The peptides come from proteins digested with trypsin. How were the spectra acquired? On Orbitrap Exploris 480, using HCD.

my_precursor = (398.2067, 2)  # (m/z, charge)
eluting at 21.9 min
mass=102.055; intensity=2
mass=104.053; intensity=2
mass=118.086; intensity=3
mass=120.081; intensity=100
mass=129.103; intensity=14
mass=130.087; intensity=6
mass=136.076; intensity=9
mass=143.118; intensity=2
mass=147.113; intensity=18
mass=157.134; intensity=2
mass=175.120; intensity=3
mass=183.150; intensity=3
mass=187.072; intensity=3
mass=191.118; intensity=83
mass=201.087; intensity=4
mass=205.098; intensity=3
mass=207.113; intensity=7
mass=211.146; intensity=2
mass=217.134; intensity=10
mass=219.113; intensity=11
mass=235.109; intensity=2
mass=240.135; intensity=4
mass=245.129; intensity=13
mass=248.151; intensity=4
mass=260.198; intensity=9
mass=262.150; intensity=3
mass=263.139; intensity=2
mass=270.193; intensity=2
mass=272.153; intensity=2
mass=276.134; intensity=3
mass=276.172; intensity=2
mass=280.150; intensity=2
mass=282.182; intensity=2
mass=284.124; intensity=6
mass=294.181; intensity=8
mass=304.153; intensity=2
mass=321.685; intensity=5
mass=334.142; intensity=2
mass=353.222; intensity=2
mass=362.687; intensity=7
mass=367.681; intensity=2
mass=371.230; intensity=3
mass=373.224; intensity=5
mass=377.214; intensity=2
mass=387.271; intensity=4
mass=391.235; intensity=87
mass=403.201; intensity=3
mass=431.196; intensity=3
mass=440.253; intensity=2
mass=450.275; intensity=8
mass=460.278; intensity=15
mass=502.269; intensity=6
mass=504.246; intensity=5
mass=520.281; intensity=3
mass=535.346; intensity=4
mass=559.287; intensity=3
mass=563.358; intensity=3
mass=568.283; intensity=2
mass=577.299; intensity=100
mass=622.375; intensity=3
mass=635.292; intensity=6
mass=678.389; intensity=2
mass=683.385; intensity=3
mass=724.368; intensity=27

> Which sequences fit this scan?
AFGEPFK - 0.99

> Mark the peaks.
* 102.06 = immonium E
* 120.08 = immonium F
* 129.10 = y1-H2O
* 130.09 = y1-NH3
* 147.11 = y1
* 187.07 = internal GE
* 191.12 = a2
* 205.10 = internal FG
* 217.13 = internal PF-CO
* 219.11 = b2
* 245.13 = internal PF
* 276.13 = b3
* 276.17 = y2-H2O
* 280.15 = y5-H2O++
* 284.12 = internal GEP
* 294.18 = y2
* 334.14 = internal FGE
* 362.69 = y6++
* 373.22 = y3-H2O
* 391.24 = y3
* 431.20 = internal FGEP
* 502.27 = y4-H2O
* 520.28 = y4
* 559.29 = y5-H2O
* 577.30 = y5
* 724.37 = y6

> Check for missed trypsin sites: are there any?
None were missed.

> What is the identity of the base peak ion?
The ion y5 accounts for m/z 577.299: the last 5 residues (GEPFK), charge 1+.

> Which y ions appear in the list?
y1, y2, y3, y4, y5 and y6.